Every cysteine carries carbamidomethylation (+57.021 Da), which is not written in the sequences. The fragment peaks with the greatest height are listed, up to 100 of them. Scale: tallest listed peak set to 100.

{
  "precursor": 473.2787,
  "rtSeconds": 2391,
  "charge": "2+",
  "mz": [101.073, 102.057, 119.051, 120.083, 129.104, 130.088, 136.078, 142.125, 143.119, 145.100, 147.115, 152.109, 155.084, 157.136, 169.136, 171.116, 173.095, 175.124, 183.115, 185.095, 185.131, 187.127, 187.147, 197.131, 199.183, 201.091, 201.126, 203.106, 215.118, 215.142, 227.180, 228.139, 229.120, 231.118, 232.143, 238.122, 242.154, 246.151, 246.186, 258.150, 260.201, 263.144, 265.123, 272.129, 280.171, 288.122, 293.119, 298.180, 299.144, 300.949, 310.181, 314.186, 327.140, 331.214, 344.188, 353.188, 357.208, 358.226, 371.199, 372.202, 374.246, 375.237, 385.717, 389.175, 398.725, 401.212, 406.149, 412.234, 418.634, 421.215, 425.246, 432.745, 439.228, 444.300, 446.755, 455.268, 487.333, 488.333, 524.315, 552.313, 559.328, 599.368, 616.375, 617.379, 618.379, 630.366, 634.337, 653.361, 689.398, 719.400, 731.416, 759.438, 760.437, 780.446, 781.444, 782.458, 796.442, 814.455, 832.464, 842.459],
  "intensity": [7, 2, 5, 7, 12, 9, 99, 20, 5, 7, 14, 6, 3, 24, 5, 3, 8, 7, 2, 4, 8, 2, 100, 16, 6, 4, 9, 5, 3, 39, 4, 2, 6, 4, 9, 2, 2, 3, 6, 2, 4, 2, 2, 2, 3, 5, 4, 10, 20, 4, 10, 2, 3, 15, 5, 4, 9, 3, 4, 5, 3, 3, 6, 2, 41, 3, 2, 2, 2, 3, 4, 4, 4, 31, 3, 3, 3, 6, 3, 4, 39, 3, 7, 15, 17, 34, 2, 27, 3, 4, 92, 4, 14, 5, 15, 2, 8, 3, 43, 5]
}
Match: ITTADIVGR
Estimated confidence: high, 99%
Formula: C40H72N12O14 | Precursor mass error: +14.5 ppm | Matched intensity: 47% | Cleavages seen: 8 of 8 | Precursor neutral mass: 944.543 Da | Residues whose order the peaks leave open: none
Annotated peaks:
internal TA-CO 145.100
internal TA-H2O 155.084
internal TA 173.095
y1 175.124
internal TT-H2O 185.095
a2 187.147
b2-H2O 197.131
internal DI-CO 201.126
internal TT 203.106
y2-NH3 215.118
b2 215.142
internal DI 229.120
y2 232.143
y5++ 280.171
internal TAD 288.122
b3-H2O 298.180
y3-NH3 314.186
y3 331.214
y7-H2O++ 357.208
internal TTAD 389.175
internal TADI 401.212
y4 444.300
y5 559.328
y6 630.366
y7 731.416
y8-H2O 814.455
y8 832.464

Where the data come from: Conditions of this sample: material: bacterial cells; medium: meat simulation medium; time: exponential growth phase. Digestion was done with trypsin. Spectra were recorded on Q Exactive HF-X using HCD fragmentation.